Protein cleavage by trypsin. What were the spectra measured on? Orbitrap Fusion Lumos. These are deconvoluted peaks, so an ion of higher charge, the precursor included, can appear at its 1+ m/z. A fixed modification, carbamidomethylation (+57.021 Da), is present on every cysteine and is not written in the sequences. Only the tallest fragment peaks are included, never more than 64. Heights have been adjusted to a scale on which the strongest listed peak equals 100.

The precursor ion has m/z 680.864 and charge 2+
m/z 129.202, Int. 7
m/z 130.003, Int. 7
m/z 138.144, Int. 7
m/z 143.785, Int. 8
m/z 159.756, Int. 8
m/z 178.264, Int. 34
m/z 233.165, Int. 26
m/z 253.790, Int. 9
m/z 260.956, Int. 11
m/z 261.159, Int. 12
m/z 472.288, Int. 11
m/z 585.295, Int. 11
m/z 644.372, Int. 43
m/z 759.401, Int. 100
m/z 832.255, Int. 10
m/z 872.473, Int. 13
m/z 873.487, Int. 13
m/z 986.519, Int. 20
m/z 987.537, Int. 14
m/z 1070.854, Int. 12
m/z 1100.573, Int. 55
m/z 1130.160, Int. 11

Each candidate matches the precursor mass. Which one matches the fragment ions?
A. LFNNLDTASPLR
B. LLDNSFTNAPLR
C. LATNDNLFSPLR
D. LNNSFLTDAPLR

A, LFNNLDTASPLR. Matched b and y ions per candidate: 7 for A, 0 for B, 1 for C and 0 for D.

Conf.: 99%
Assigned peaks: 759.401 y7 | 1100.573 y10 | 644.372 y6 | 233.165 a2 | 986.519 y9 | 872.473 y8 | 261.159 b2 | 472.288 y4 | 585.295 b5-NH3